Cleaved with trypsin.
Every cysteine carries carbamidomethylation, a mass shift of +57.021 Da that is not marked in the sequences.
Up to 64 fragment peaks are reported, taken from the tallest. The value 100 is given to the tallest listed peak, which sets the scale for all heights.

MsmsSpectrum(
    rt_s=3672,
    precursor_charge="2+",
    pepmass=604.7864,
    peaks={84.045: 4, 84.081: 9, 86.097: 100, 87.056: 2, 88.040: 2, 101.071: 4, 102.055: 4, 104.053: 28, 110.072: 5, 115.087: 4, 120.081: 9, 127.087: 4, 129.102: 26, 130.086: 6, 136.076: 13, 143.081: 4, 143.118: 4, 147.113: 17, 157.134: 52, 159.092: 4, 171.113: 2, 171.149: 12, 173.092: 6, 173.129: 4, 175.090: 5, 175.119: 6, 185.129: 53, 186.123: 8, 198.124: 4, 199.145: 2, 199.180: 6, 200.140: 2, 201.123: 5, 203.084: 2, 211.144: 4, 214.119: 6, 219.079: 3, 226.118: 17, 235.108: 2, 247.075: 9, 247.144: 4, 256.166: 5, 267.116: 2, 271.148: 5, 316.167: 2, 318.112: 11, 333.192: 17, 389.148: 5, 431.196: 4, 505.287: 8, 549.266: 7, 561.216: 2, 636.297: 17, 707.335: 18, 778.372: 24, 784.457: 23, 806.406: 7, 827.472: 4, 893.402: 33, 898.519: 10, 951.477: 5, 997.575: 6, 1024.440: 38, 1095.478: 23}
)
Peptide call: IAMDAASSEWK
Confidence: low, 50%
Runners-up: LAMDAASSEWK (low, 50%)
Mass alone cannot separate the I and L versions.
Measured neutral mass: 1207.558 Da
Peak assignments for the leading candidate:
| m/z | ion |
|---|---|
| 84.05 | immonium E-H2O |
| 84.08 | immonium K-NH3 |
| 86.10 | immonium L/I |
| 88.04 | immonium D |
| 102.06 | immonium E |
| 104.05 | immonium M |
| 115.09 | internal AA-CO |
| 129.10 | y1-H2O |
| 130.09 | y1-NH3 |
| 143.08 | internal AA |
| 147.11 | y1 |
| 157.13 | a2 |
| 159.09 | immonium W |
| 175.09 | internal AM-CO |
| 185.13 | b2 |
| 203.08 | internal AM |
| 219.08 | internal MD-CO |
| 247.08 | internal MD |
| 316.17 | b3 |
| 318.11 | internal AMD |
| 333.19 | y2 |
| 389.15 | internal AMDA |
| 431.20 | b4 |
| 549.27 | y4 |
| 636.30 | y5 |
| 707.34 | y6 |
| 778.37 | y7 |
| 893.40 | y8 |
| 1024.44 | y9 |
| 1095.48 | y10 |